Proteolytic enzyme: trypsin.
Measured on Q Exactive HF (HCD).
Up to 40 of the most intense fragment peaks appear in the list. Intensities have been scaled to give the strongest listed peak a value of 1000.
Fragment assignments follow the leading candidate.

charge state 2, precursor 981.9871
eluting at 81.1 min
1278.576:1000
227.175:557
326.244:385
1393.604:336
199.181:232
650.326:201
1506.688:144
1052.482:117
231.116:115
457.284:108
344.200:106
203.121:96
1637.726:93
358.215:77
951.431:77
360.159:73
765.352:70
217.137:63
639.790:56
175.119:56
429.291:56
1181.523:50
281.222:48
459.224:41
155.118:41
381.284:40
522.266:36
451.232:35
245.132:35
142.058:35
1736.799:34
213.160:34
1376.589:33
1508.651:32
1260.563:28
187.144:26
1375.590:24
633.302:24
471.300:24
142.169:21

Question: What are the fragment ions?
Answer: {"y1 +R": 175.119, "y3 +FE": 451.232, "y4 +A": 522.266, "y5 +Q": 650.326, "y6 +D": 765.352, "y7 +W": 951.431, "y8 +T": 1052.482, "y9 +E": 1181.523, "y10 +P": 1278.576, "y10^2": 639.790, "y11 +D": 1393.604, "y12 +I": 1506.688, "y13 +M": 1637.726, "y14 +V": 1736.799, "b2 +LL": 227.175, "b3 +V": 326.244, "b4 +M": 457.284, "y5-NH3": 633.302, "y10-H2O": 1260.563, "y11-H2O": 1375.590, "a2": 199.181, "a4": 429.291, "int. VM-CO": 203.121, "int. LV": 213.160, "int. MI-CO": 217.137, "int. VM": 231.116, "int. MI": 245.132, "int. LVM": 344.200, "int. MID": 360.159, "int. VMID": 459.224, "y11-H2O isotope": 1376.589}

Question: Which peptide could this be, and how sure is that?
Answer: LLVMIDPETWDQAFER
Confidence: secure, 99%

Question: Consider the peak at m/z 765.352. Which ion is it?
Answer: The signal at m/z 765.352 corresponds to y6, namely the last 6 residues (DQAFER), charge 1+.

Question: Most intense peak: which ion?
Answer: It is y10 at m/z 1278.576: the last 10 residues (PETWDQAFER), charge 1+.

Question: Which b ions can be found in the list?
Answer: b2, b3 and b4.

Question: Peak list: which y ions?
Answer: y1, y3, y4, y5, y6, y7, y8, y9, y10, y11, y12, y13 and y14.